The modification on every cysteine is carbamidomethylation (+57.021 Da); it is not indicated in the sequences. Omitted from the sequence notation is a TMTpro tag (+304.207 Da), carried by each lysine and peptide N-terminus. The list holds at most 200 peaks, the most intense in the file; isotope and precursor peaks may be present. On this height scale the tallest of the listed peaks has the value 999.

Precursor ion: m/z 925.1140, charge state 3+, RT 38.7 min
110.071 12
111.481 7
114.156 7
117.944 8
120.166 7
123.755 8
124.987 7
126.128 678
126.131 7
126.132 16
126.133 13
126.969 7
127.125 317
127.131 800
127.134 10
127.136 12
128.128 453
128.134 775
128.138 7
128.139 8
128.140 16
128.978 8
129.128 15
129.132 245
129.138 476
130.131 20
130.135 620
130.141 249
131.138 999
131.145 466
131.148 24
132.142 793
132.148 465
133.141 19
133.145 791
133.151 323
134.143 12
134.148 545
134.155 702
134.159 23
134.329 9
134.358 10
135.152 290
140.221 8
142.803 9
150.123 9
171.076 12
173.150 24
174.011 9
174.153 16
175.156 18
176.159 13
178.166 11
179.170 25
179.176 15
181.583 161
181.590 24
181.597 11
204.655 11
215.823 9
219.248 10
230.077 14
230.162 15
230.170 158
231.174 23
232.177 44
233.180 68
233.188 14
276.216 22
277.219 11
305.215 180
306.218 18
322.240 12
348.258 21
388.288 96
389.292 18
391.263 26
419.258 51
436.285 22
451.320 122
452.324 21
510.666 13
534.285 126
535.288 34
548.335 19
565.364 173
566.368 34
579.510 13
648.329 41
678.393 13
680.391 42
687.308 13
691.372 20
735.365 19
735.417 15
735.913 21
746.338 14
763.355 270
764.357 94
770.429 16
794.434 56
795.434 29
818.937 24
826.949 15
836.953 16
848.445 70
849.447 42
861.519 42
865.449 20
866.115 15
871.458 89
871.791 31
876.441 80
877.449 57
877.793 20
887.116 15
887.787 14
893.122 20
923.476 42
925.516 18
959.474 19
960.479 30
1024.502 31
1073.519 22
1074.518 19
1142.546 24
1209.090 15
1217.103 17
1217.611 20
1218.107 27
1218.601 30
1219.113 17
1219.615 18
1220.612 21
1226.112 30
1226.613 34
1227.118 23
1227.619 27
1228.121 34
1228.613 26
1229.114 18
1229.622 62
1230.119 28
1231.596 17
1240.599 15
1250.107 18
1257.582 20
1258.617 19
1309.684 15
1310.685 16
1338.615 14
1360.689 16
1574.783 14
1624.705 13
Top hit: NDNDIM[Oxidation]NS[Phospho]NKENDNK
Confidence in the match: near certain
Mods: oxidation on M6 and phosphorylation on S8 | Error: -0.2 ppm | Intensity explained: 85% | Bond coverage: 12 of 14 | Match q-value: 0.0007 | Order not fixed by the main ion series: M6-S8
Peak assignments:
m/z 126.128: tag reporter
m/z 126.131: tag reporter
m/z 126.132: tag reporter
m/z 126.133: tag reporter
m/z 127.125: tag reporter
m/z 127.131: tag reporter
m/z 127.134: tag reporter
m/z 127.136: tag reporter
m/z 128.128: tag reporter
m/z 128.134: tag reporter
m/z 128.138: tag reporter
m/z 128.139: tag reporter
m/z 128.140: tag reporter
m/z 129.128: tag reporter
m/z 129.132: tag reporter
m/z 129.138: tag reporter
m/z 130.131: tag reporter
m/z 130.135: tag reporter
m/z 130.141: tag reporter
m/z 131.138: tag reporter
m/z 131.145: tag reporter
m/z 131.148: tag reporter
m/z 132.142: tag reporter
m/z 132.148: tag reporter
m/z 133.141: tag reporter
m/z 133.145: tag reporter
m/z 133.151: tag reporter
m/z 134.143: tag reporter
m/z 134.148: tag reporter
m/z 134.155: tag reporter
m/z 134.159: tag reporter
m/z 135.152: tag reporter
m/z 305.215: intact tag
m/z 306.218: intact tag iso1
m/z 391.263: a1
m/z 419.258: b1
m/z 451.320: y1
m/z 452.324: y1 iso1
m/z 534.285: b2
m/z 535.288: b2 iso1
m/z 548.335: y2-NH3
m/z 565.364: y2
m/z 566.368: y2 iso1
m/z 648.329: b3
m/z 678.393: y6++
m/z 680.391: y3
m/z 735.365: a4
m/z 735.417: y7++
m/z 735.913: y7++ iso1
m/z 763.355: b4
m/z 764.357: b4 iso1
m/z 794.434: y4
m/z 795.434: y4 iso1
m/z 826.949: y9-H3PO4++
m/z 848.445: a5
m/z 849.447: a5 iso1
m/z 876.441: b5
m/z 877.449: b5 iso1
m/z 923.476: y5
m/z 959.474: b6-CH4SO
m/z 1073.519: b7-CH4SO
m/z 1074.518: b7-CH4SO iso1

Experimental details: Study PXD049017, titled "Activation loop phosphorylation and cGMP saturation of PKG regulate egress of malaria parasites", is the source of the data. The sample originates from Plasmodium falciparum 3D7. The sample: strain: 3D7; material: schizonts; treatment: compound 2 for 2 h then washout for 15 min; extract: phosphopeptides (SMOAC TiO2 and Fe-NTA), high pH reversed-phase fraction; tmt mix: PKG-GFP control, pkg T695A and pkg T695E lines (rapamycin treated), 3 biological x 2 technical replicates; fraction: 4. The protease used was trypsin. The peptide ions were fragmented by HCD; the mass spectrometer was Orbitrap Eclipse.